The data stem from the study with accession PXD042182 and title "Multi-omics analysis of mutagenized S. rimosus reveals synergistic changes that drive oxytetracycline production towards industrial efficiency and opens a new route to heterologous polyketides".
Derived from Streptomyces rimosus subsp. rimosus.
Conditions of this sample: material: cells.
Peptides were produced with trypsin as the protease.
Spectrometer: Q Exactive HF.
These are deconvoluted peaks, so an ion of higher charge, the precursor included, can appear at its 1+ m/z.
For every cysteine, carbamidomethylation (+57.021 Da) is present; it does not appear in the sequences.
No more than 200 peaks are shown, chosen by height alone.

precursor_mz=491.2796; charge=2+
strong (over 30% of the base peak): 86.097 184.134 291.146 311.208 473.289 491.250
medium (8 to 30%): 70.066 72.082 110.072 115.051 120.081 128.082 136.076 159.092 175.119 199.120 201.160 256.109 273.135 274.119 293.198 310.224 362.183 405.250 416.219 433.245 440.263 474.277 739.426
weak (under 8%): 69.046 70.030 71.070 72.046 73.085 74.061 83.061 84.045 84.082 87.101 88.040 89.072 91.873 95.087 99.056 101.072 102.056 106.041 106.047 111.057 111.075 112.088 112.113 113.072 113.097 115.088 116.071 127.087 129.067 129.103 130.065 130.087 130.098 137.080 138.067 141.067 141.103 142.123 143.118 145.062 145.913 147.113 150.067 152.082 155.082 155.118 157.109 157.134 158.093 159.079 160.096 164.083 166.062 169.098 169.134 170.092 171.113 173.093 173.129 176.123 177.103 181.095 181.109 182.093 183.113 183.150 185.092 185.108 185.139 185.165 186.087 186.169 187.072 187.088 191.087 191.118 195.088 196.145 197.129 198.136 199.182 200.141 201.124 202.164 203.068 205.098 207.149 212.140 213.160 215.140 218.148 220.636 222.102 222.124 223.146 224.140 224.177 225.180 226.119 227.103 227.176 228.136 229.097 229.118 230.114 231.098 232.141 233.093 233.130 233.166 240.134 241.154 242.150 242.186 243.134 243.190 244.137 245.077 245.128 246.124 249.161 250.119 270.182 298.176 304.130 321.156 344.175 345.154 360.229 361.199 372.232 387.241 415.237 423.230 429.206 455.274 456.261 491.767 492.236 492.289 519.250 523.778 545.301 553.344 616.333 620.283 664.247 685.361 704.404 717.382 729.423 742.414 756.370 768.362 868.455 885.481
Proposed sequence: LEWIPAPR
Confidence: very likely, 95%
Elemental formula: C47H72N12O11
Calculated monoisotopic mass: 980.5444 Da
Bond coverage: 4 of 7
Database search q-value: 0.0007
Protein match: Phenolphthiocerol synthesis polyketide synthase type I Pks15/1 (SRIMR7_01755, A0ABY3YSW9)
Organism: Streptomyces rimosus
Observed mass: 980.545 Da
Order not shown by the fragments: L1-E2, P5-P7
Labelled peaks: immonium P (70.07); immonium P 13C (71.07); immonium E-H2O (84.05); immonium L/I (86.10); immonium L/I 13C (87.10); immonium E (102.06); immonium R-NH3 (112.09); y1-H2O+ (157.11); y1-NH3+ (158.09); immonium W (159.09); immonium W 13C (160.10); y1+ (175.12); y1+ 13C (176.12); a2+ (215.14); y4++ (220.64); b2+ (243.13); b2+ 13C (244.14); y4+ (440.26); y5+ (553.34); y6+ (739.43)